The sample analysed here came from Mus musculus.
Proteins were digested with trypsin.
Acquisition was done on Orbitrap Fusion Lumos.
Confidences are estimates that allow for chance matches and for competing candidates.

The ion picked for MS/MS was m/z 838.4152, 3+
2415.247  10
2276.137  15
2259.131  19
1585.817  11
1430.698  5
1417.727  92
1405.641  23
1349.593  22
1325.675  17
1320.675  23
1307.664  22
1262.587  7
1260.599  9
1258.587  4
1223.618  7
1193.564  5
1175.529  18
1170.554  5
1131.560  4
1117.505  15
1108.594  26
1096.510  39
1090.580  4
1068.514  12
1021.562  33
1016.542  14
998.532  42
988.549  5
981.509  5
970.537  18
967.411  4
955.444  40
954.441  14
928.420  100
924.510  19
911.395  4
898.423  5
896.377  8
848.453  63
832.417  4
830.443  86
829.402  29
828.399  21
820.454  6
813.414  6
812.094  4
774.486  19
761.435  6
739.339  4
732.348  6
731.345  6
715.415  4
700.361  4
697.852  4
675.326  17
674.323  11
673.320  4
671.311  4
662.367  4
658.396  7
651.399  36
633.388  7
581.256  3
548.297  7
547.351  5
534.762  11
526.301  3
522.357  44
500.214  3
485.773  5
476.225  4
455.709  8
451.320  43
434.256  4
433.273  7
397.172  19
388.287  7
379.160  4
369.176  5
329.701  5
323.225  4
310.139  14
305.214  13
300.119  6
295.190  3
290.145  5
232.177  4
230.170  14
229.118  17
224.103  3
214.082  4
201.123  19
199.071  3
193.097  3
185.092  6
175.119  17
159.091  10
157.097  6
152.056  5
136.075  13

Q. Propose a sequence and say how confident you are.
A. (+304.21)-QRS(+79.97)GDPAPPDSPSWEAK(+304.21)
Confidence: confident, 99%

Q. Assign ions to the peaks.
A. b5 = 928.420, y10 = 1417.727, b5-H3PO4 = 830.443, y2 = 522.357, y1 = 451.320, b7-H3PO4 = 998.532, b7 = 1096.510, y3 = 651.399, y6 = 1021.562, y7 = 1108.594, b10 = 1405.641, y9 = 1320.675, b10-H3PO4 = 1307.664, y5 = 924.510, int PPDS = 397.172, int PPD = 310.139, tag ion = 305.214, a7 = 1068.514, y12 = 1585.817, immonium W = 159.091, b5-H2O++ = 455.709, y8 = 1223.618, y3-H2O = 633.388, b3-H3PO4 = 658.396, b1 = 433.273, b8-H3PO4++ = 548.297, int PDS = 300.119, y4-NH3 = 820.454, int SP = 185.092, int SP-CO = 157.097, b8 = 1193.564, b3-H3PO4++ = 329.701, b3-NH3 = 739.339, y10-H2O++ = 700.361, b11-H3PO4++ = 697.852, b5-NH3 = 911.395, b4-H3PO4 = 715.415, y7-H2O = 1090.580, p-H2O+++ = 832.417, int PPDSPS = 581.256, b2++ = 295.190, int PSWE = 500.214

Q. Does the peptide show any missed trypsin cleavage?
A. The enzyme failed to cut after R2, giving a count of 1.